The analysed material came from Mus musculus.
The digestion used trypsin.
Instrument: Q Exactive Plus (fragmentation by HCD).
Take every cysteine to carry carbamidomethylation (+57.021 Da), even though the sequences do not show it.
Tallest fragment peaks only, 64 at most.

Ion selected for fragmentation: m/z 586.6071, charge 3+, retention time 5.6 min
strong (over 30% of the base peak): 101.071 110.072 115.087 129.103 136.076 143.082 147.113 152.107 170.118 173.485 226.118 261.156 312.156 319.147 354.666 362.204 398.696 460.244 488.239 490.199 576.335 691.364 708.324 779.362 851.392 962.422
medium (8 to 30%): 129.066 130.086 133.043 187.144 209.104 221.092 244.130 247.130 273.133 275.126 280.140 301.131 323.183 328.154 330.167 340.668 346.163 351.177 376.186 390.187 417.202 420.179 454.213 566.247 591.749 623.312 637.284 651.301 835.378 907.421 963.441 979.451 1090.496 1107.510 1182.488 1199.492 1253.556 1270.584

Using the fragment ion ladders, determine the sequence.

Since the precursor at m/z 586.6071 has charge 3+, its neutral mass is 1756.799 Da.

y series from the C-terminal end, starting value H2O + H+ (19.018):
y1 147.113: +128.095 = K
y2 261.156: +114.043 = N
y3 362.204: +101.048 = T
y(n) 576.335: +214.131 = a gap, perhaps L/I + T
y(n) 691.364: +115.029 = D
y(n) 851.392: +160.028 = C(+57.02)
y(n) 979.451: +128.059 = Q
y(n) 1107.510: +128.059 = a gap, perhaps Q, or A + G
y(n) 1270.584: +163.074 = Y
Delta mass, final y ion to intact peptide (MH+): 487.22 = an unread stretch

b ladder from the N-terminus, baseline proton = 1.007:
b2 143.082: +142.075 = a mass that would fit A + A
b4 351.177: +208.095 = a gap, perhaps A + H
b5 488.239: +137.062 = H
b6 651.301: +163.062 = Y
b7 708.324: +57.023 = G
b8 779.362: +71.038 = A
b9 907.421: +128.059 = Q
b11 1182.488: +275.067 = a gap, perhaps C(+57.02) + D

Combined: (142.075 Da)(208.095 Da)HYGAQCD(214.131 Da)TNK. These steps give only the mass of each gap.

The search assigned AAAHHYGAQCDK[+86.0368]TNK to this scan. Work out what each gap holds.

AA weighs 142.074, for the gap of 142.075.
AH weighs 208.096, for the gap of 208.095.
K[+86.0368] weighs 214.132, for the gap of 214.131.
The whole peptide comes to 1756.795 Da, against 1756.799 measured.

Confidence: fairly high, 90%
What each peak is: 147.113 y1+, 261.156 y2+, 362.204 y3+, 576.335 y4+, 691.364 y5+, 851.392 y6+, 979.451 y7+, 1107.510 y9+, 1270.584 y10+, 143.082 b2+, 351.177 b4+, 488.239 b5+, 651.301 b6+, 708.324 b7+, 354.666 b7++, 779.362 b8+, 390.187 b8++, 907.421 b9+, 454.213 b9++, 1182.488 b11+, 591.749 b11++, 129.103 y1-H2O+, 130.086 y1-NH3+, 244.130 y2-NH3+, 962.422 y7-NH3+, 1090.496 y9-NH3+, 1253.556 y10-NH3+, 835.378 y14-NH3++, 115.087 a2+, 323.183 a4+, 460.244 a5+, 129.066 internal-GA, 209.104 internal-AH, 221.092 internal-YG, 247.130 internal-HH-CO, 273.133 internal-HY-CO, 275.126 internal-HH, 280.140 internal-AAH, 301.131 internal-HY, 330.167 internal-DK[+86.0368], 346.163 internal-AHH, 417.202 internal-AAHH, 490.199 internal-CDK[+86.0368], 101.071 immonium Q, 110.072 immonium H, 133.043 immonium C(cam), 136.076 immonium Y